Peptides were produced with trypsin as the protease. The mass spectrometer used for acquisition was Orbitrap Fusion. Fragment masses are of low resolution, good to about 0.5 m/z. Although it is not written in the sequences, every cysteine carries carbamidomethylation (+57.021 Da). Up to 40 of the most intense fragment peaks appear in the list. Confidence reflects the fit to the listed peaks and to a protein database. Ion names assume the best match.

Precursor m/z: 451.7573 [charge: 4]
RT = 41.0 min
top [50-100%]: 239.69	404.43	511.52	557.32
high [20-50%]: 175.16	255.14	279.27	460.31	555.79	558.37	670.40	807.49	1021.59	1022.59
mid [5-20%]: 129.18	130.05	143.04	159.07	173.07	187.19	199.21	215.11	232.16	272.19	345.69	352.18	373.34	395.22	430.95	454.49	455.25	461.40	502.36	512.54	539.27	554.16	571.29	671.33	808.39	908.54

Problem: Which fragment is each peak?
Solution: y1 +R 175.16; y2 +P 272.19; y3 +T 373.34; y4 +S 460.31; y5 +P 557.32; y5++ 279.27; y6 +L 670.40; b2 +IT 215.11; b3 +H 352.18; b9 1021.59; b9++ 511.52; y2-NH3 255.14; y5-H2O 539.27; b9-H2O++ 502.36; a2 or y3++ 187.19; y4 isotope 461.40; y5 isotope 558.37; y6 isotope 671.33; b9 isotope 1022.59

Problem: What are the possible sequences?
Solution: ITHVLRGEDILPSTPR - 0.99

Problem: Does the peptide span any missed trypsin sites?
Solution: Uncut after R6; total 1.

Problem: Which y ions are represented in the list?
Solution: y1, y2, y3, y4, y5 and y6.

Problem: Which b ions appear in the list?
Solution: b2, b3 and b9.

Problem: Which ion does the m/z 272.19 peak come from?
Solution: The ion y2 gives the peak at m/z 272.19; it corresponds to the last 2 residues (PR), charge 1+.